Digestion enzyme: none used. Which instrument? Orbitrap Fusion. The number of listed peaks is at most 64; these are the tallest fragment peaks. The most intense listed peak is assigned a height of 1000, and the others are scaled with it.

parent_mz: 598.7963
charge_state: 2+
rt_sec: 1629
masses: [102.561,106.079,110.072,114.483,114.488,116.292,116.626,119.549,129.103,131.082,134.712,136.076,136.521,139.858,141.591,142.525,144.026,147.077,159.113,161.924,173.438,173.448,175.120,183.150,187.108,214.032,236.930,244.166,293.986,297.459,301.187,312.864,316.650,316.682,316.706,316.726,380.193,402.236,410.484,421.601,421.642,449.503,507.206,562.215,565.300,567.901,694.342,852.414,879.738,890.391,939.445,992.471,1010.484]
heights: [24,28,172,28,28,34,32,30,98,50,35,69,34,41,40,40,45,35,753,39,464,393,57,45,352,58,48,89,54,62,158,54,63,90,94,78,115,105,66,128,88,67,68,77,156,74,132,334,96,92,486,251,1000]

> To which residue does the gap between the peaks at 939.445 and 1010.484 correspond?
Gap of 71.039 observed, consistent with residue mass 71.037 for alanine (A).

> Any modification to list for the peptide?
None.

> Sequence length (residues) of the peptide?
Residue count: 12.

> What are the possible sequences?
SVASGTEYTGPK [firm]

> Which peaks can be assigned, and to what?
1010.484 (y10+); 159.113 (a2+); 939.445 (y9+); 187.108 (b2+); 852.414 (y8+); 992.471 (y10-H2O+); 301.187 (y3+); 565.300 (y5+); 694.342 (y6+); 402.236 (y4+); 129.103 (y1-H2O+); 244.166 (y2+); 136.076 (imm Y)